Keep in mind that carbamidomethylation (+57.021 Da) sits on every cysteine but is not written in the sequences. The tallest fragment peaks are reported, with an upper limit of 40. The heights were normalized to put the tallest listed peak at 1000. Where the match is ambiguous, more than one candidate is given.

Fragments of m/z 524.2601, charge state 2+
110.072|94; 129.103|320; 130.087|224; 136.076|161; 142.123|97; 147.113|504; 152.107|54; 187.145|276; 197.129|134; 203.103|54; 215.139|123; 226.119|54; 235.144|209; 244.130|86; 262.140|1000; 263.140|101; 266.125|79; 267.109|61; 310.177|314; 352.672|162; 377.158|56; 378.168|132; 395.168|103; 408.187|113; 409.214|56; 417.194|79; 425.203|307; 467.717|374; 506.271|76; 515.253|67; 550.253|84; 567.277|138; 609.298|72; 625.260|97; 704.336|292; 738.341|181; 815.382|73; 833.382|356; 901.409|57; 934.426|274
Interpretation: LTEHQEYK
Posterior probability: 0.99
Competing matches: none in contention
Chemical formula: C46H70N12O16
Error: +2.3 ppm
Intensity explained: 66%
Neutral mass: 1046.506 Da
Peak assignments: 110.07 is H immonium | 129.10 is y1-H2O+ | 130.09 is y1-NH3+ | 136.08 is Y immonium | 147.11 is y1+ | 187.15 is a2+ | 197.13 is b2-H2O+ | 215.14 is b2+ | 266.13 is internal-HQ | 267.11 is internal-EH | 310.18 is y2+ | 352.67 is y5++ | 377.16 is internal-EHQ-H2O | 395.17 is internal-EHQ | 408.19 is y6-H2O++ | 417.19 is y6++ | 467.72 is y7++ | 515.25 is parent-H2O++ | 550.25 is y4-NH3+ | 567.28 is y4+ | 609.30 is b5+ | 704.34 is y5+ | 738.34 is b6+ | 833.38 is y6+ | 901.41 is b7+ | 934.43 is y7+

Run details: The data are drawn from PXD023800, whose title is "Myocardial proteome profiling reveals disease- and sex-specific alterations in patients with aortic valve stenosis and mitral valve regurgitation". The sample under study is from Homo sapiens. The sample: run type: pooled QC; method: Q Exactive HF-X, label-free data-dependent acquisition, unfractionated. Proteins were subjected to digestion with trypsin. Which fragmentation method? HCD.